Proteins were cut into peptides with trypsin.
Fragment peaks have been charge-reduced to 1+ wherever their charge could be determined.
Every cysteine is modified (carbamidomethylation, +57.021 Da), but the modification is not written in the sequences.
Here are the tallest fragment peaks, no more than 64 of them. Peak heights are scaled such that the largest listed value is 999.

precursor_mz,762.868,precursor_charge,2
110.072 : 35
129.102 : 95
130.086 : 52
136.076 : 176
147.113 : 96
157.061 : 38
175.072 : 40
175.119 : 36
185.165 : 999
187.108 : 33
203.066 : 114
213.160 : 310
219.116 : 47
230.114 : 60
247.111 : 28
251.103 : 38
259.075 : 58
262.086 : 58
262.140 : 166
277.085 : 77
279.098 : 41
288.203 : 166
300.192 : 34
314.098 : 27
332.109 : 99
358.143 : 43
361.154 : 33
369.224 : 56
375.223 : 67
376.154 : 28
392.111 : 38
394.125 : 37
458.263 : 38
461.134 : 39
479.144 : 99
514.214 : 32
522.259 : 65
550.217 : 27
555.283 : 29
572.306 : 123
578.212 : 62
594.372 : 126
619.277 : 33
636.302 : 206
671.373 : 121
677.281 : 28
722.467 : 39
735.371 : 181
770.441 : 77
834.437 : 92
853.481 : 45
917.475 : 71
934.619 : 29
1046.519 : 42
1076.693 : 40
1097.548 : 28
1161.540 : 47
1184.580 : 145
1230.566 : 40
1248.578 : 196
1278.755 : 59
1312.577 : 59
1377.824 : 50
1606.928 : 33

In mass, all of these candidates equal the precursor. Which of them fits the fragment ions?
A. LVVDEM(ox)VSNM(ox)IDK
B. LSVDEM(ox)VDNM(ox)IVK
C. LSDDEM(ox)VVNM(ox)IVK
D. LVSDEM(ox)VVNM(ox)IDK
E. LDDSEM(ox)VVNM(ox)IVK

D, namely LVSDEM(ox)VVNM(ox)IDK.

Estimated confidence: almost certain
Labelled peaks: y1 = 147.11, y2 = 262.14, y3 = 375.22, y4 = 522.26, y5 = 636.30, y6 = 735.37, y7 = 834.44, y11 = 1312.58, b2 = 213.16, b3 = 300.19, y1-H2O = 129.10, y1-NH3 = 130.09, y4-CH4SO = 458.26, y5-CH4SO = 572.31, y5-NH3 = 619.28, y6-CH4SO = 671.37, y7-CH4SO = 770.44, y8-CH4SO = 917.48, y9-CH4SO = 1046.52, y10-CH4SO = 1161.54, y11-CH4SO = 1248.58, a2 = 185.17, internal-SD-CO = 175.07, internal-VS = 187.11, internal-SD = 203.07, internal-M(ox)V-CO = 219.12, internal-M(ox)V = 247.11, internal-EM(ox)-H2O = 259.08, internal-NM(ox) = 262.09, internal-EM(ox) = 277.09, internal-SDE-H2O = 314.10, internal-SDE = 332.11, internal-EM(ox)V-H2O = 358.14, internal-VNM(ox) = 361.15, internal-EM(ox)V = 376.15, internal-DEM(ox) = 392.11, internal-SDEM(ox) = 479.14